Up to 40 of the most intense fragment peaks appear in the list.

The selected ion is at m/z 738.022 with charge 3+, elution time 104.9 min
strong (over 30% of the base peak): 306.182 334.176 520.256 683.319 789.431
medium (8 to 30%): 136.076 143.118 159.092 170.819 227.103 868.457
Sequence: [Carbamidomethyl]-IYWYWPEDNVC[Carbamidomethyl]ELVIR (0.40)
Observed mass: 2211.044 Da
Peak identities: Imm-Y 136.076 | a1 143.118 | Imm-W 159.092 | int. PE 227.103 | a2 306.182 | b2 334.176 | b3 520.256 | b4 683.319 | y6 789.431

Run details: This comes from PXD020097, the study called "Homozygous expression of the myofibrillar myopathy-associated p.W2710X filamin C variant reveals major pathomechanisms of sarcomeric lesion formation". The material is from Mus musculus. Sample conditions: material: soleus muscle fiber sarcoplasm, laser-microdissected; extract: tryptic digest. The peptides come from proteins digested with trypsin. Run on Q Exactive.